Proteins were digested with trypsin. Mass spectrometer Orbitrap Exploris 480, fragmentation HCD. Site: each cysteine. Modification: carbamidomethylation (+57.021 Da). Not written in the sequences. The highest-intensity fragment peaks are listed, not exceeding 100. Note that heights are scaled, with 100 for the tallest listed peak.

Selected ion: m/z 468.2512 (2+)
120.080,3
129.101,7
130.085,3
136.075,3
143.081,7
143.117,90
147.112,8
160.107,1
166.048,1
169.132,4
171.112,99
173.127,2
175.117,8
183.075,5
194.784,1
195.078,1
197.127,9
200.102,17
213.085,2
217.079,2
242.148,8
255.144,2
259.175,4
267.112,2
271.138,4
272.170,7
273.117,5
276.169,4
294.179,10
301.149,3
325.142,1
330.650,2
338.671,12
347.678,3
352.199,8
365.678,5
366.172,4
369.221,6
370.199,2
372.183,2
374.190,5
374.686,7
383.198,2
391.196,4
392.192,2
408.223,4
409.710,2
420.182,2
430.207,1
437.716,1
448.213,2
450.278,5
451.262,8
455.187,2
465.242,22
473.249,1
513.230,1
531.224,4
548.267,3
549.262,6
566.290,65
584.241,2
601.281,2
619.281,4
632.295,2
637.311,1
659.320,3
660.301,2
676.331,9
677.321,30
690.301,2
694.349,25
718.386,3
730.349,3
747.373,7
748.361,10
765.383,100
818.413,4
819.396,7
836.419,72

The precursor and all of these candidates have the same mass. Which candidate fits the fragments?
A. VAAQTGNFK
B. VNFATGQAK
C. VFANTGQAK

A, namely VAAQTGNFK.

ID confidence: very strong
Explained peaks:
147.112	y1
294.179	y2
408.223	y3
465.242	y4
566.290	y5
694.349	y6
347.678	y6 2+
765.383	y7
383.198	y7 2+
836.419	y8
171.112	b2
242.148	b3
129.101	y1-H2O
130.085	y1-NH3
276.169	y2-H2O
391.196	y3-NH3
448.213	y4-NH3
549.262	y5-NH3
676.331	y6-H2O
677.321	y6-NH3
338.671	y6-H2O 2+
747.373	y7-H2O
748.361	y7-NH3
374.190	y7-H2O 2+
374.686	y7-NH3 2+
818.413	y8-H2O
819.396	y8-NH3
409.710	y8-H2O 2+
352.199	b4-H2O
143.117	a2
143.081	internal AA
200.102	internal AQ
271.138	internal AAQ
273.117	internal TGN
301.149	internal AQT
372.183	internal AAQT
420.182	internal TGNF
120.080	immonium F